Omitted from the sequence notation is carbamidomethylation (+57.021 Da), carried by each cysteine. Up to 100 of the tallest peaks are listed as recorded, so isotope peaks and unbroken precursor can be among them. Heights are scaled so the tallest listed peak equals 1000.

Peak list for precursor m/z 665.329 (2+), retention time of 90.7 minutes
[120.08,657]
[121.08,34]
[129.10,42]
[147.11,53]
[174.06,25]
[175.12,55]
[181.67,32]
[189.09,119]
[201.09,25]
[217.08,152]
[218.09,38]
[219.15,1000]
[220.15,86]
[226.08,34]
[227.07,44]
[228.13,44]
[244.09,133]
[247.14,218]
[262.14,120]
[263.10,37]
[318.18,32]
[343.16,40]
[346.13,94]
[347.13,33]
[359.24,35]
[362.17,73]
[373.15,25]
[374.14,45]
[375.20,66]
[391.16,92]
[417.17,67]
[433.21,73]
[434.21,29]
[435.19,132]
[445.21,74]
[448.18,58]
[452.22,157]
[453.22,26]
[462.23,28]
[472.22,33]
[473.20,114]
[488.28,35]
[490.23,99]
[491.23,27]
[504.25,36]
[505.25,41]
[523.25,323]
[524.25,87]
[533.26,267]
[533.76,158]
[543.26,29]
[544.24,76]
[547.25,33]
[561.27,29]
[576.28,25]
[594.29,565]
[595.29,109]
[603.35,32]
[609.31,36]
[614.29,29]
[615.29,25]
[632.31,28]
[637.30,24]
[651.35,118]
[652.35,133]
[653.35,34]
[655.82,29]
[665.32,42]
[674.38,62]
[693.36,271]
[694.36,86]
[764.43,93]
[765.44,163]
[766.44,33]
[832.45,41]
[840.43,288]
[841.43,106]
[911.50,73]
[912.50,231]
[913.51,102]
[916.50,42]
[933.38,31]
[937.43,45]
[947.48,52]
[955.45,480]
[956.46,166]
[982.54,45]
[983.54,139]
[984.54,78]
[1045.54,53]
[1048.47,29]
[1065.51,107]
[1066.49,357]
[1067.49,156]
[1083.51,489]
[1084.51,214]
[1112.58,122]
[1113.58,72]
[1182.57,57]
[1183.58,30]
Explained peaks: [(120.08, "imm. F"), (121.08, "imm. F isotope"), (129.10, "y1-H2O+"), (147.11, "y1+"), (219.15, "a2+"), (220.15, "a2+ isotope"), (228.13, "int. VQ"), (244.09, "int. QD"), (247.14, "b2+"), (262.14, "y2+"), (263.10, "int. DF"), (318.18, "int. FVA"), (343.16, "int. VQD"), (362.17, "int. DFV"), (375.20, "b3+"), (391.16, "int. QDF"), (433.21, "int. DFVA"), (434.21, "y3-H2O+"), (435.19, "y3-NH3+"), (448.18, "int. AAW(kyn)D"), (452.22, "y3+"), (453.22, "y3+ isotope"), (462.23, "a4+"), (472.22, "b4-H2O+"), (473.20, "b4-NH3+"), (490.23, "b4+"), (491.23, "b4+ isotope"), (505.25, "y4-H2O+"), (523.25, "y4+"), (524.25, "y4+ isotope"), (533.26, "y9-H2O++"), (533.76, "y9-H2O++ isotope"), (576.28, "y5-H2O+"), (594.29, "y5+"), (595.29, "y5+ isotope"), (609.31, "a5+"), (637.30, "b5+"), (693.36, "y6+"), (694.36, "y6+ isotope"), (840.43, "y7+"), (841.43, "y7+ isotope"), (955.45, "y8+"), (956.46, "y8+ isotope"), (1065.51, "y9-H2O+"), (1066.49, "y9-NH3+"), (1067.49, "y9-NH3+ isotope"), (1083.51, "y9+"), (1084.51, "y9+ isotope"), (1182.57, "y10+"), (1183.58, "y10+ isotope")]
Proposed peptide: FVQDFVAAW(kyn)DK
Conf.: high, 90%
Modifications: oxidation to kynurenine on W9; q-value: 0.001; From protein: Catalase-peroxidase (katG, P9WIE5); Position in protein: 720-730; Neutral mass: 1328.643 Da

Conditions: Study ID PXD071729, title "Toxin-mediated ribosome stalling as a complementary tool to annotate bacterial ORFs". Organism of origin: Mycobacterium tuberculosis H37Rv. Digestion protease: trypsin. Which instrument? Orbitrap Eclipse.